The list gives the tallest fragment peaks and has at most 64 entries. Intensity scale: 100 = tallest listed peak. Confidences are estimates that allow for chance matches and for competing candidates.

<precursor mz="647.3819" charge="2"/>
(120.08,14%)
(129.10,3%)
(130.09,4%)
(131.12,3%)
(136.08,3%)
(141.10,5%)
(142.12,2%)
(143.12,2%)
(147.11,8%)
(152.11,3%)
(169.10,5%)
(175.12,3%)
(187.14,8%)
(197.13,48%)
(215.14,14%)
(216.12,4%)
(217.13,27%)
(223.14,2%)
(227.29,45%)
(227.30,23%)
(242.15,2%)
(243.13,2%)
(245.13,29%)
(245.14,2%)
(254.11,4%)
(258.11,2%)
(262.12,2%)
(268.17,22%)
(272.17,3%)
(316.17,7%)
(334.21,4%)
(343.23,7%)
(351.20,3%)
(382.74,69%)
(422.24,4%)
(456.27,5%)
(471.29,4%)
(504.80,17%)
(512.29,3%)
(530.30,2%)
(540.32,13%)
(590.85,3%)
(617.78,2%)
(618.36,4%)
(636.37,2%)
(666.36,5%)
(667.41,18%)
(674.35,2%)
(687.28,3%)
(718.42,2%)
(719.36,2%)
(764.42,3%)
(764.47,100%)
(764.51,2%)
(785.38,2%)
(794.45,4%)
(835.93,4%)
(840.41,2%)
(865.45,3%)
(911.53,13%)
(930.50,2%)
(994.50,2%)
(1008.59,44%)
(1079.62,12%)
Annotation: 147.11 [y(1) +K], 343.23 [y(3) +PV], 471.29 [y(5) +GA], 667.41 [y(7) +PV], 334.21 [y(7)^2], 764.47 [y(8) +P], 382.74 [y(8)^2], 911.53 [y(9) +F], 456.27 [y(9)^2], 1008.59 [y(10) +P], 504.80 [y(10)^2], 1079.62 [y(11) +A], 540.32 [y(11)^2], 215.14 [b(2) +LT], 530.30 [b(5) +APF], 129.10 [y(1)-18], 130.09 [y(1)-17], 197.13 [b(2)-18], 268.17 [b(3)-18], 512.29 [b(5)-18], 187.14 [a(2)], 141.10 [internal-AP-28], 169.10 [internal-AP], 217.13 [internal-PF-28], 245.13 [internal-PF], 316.17 [internal-APF], 351.20 [internal-PPVG], 422.24 [internal-PPVGA], 120.08 [immonium F]
First choice: LTAPFPPVGAPVK
Assignment confidence: confident
Close rivals: none found
Explained intensity: 76%
Bond coverage: 8 of 12
Taxon: Homo sapiens
Measured neutral mass: 1292.749 Da
Specificity: one end was not made by the enzyme

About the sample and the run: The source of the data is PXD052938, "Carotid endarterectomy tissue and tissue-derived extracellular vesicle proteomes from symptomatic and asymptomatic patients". The sample comes from Homo sapiens. Digest: trypsin. The fragmentation method was HCD, and the measurements were made on Orbitrap Exploris 480.